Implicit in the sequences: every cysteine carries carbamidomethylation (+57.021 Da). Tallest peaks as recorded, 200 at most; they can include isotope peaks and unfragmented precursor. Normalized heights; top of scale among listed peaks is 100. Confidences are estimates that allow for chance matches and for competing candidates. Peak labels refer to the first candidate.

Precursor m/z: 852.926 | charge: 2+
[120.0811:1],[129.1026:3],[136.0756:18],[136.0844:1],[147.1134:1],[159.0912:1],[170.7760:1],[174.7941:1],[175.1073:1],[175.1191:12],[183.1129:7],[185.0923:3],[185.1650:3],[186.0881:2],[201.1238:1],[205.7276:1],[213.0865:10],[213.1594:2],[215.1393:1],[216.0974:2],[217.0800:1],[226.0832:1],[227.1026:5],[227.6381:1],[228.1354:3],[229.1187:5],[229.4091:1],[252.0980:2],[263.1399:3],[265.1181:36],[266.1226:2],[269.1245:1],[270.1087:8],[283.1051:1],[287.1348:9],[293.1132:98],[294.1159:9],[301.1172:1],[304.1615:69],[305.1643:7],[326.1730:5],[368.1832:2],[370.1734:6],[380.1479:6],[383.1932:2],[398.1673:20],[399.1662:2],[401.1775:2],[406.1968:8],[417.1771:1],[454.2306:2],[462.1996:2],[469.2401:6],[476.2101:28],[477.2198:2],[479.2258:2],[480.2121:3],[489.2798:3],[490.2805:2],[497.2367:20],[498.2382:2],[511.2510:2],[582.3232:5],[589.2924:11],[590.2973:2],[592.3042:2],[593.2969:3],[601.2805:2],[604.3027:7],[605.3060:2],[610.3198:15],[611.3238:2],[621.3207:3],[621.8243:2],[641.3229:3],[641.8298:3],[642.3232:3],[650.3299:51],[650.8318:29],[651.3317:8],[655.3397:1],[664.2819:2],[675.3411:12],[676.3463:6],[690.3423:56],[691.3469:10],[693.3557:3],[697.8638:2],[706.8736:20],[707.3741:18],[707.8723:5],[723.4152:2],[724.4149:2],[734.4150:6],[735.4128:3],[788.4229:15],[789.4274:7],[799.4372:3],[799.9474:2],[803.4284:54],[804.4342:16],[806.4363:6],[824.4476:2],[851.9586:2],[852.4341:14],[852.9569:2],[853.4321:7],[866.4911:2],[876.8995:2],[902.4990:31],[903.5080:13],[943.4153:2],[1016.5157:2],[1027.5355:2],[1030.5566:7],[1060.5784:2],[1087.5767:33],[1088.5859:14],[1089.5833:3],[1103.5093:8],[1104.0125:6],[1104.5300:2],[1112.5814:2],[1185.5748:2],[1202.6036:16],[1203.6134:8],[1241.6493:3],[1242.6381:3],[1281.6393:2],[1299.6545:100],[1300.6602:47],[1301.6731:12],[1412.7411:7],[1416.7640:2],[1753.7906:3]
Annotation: 1299.65 -> y12 | 293.11 -> b2 | 304.16 -> y2 | 690.34 -> y6 | 803.43 -> y7 | 650.33 -> y12(2+) | 1300.66 -> y12 iso1 | 265.12 -> a2 | 1087.58 -> y10 | 902.50 -> y8 | 650.83 -> y12(2+) iso1 | 476.21 -> y4 | 398.17 -> internal PDGQ | 497.24 -> internal PDGQV | 706.87 -> y13(2+) | 136.08 -> Y immonium | 707.37 -> y13(2+) iso1 | 1202.60 -> y11 | 804.43 -> y7 iso1 | 610.32 -> internal PDGQVI | 1088.59 -> y10 iso1 | 903.51 -> y8 iso1 | 1301.67 -> y12 iso2 | 175.12 -> y1 | 589.29 -> y5 | 691.35 -> y6 iso1 | 213.09 -> internal PD | 294.12 -> b2 iso1 | 287.13 -> y2-17 | 406.20 -> b3 | 270.11 -> internal PDG | 1203.61 -> y11 iso1 | 651.33 -> y12(2+) iso2 | 1030.56 -> y9 | 1412.74 -> y13 | 305.16 -> y2 iso1 | 707.87 -> y13(2+) iso2 | 326.17 -> internal LPD | 641.83 -> y12-18(2+) iso1 | 185.09 -> internal PD-28 | 185.17 -> internal VI-28 | 641.32 -> y12-18(2+) | 1089.58 -> y10 iso2 | 228.14 -> internal QV | 593.30 -> y11-17(2+) | 1185.57 -> y11-17 | 611.32 -> internal PDGQVI iso1 | 697.86 -> y13-18(2+) | 1281.64 -> y12-18 | 498.24 -> internal PDGQV iso1 | 213.16 -> internal VI | 590.30 -> y5 iso1 | 401.18 -> y3-18 | 266.12 -> a2 iso1 | 383.19 -> internal LPDG | 186.09 -> internal GQ | 215.14 -> internal IT | 301.12 -> internal DGQ
Top hit: YELPDGQVITIGN[+0.9840]ER [0.99]
Modified residues: deamidation on N13 | Chemical formula: C74H117N19O27 | Calculated monoisotopic mass: 1703.8366 Da | Intensity explained: 80% | Precursor neutral mass: 1703.837 Da

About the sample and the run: The biological source of the sample is Homo sapiens. Recorded for this sample: run type: fraction series; strain: MHCC97H; material: cells; health: hepatocellular carcinoma; method: Q Exactive, data-dependent LC-MS/MS; fraction: fraction 24. Fragmentation = HCD.